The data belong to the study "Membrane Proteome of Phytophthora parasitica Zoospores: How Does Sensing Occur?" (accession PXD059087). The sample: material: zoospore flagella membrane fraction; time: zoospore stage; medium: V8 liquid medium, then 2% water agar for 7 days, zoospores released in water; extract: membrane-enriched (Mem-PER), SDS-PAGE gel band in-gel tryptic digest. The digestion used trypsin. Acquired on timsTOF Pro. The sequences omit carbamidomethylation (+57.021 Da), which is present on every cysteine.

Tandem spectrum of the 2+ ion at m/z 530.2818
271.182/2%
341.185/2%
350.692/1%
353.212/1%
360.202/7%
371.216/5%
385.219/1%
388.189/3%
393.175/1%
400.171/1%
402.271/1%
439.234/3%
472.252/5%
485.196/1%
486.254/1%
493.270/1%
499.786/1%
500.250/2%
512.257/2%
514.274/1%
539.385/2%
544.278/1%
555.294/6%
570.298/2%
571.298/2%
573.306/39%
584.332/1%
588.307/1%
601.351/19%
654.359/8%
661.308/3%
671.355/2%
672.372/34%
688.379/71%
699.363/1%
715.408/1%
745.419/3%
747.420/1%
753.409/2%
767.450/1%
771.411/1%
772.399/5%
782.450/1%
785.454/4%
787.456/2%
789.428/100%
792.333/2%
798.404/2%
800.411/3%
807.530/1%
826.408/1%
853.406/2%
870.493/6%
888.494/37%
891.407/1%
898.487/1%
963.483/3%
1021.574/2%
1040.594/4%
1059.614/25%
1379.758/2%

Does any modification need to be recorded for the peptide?
Yes, record cyclisation to pyroglutamate on the N-terminus.

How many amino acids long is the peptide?
Number of residues: 9.

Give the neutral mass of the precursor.
1058.549 Da, which is the difference m/z − 1.00728 multiplied by 2.

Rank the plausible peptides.
[Gln->pyro-Glu]-QYIVTTHSK, 99%

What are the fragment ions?
472.252 is y4, 573.306 is y5 +T, 672.372 is y6 +V, 785.454 is y7 +I, 388.189 is b3 +[Gln->pyro-Glu]-QYI, 588.307 is b5 +VT, 826.408 is b7 +TH, 555.294 is y5-H2O, 654.359 is y6-H2O, 767.450 is y7-H2O, 570.298 is b5-H2O, 671.355 is b6-H2O, 439.234 is VTTH internal

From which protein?
Uncharacterized protein (L914_05977, W2JAR3), residues 94 to 102; number of other genes with the same peptide: 1.

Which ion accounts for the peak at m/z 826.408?
Peak at m/z 826.408, assigned b7: the first 7 residues (QYIVTTH), charge 1+.

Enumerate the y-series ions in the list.
y4, y5, y6 and y7.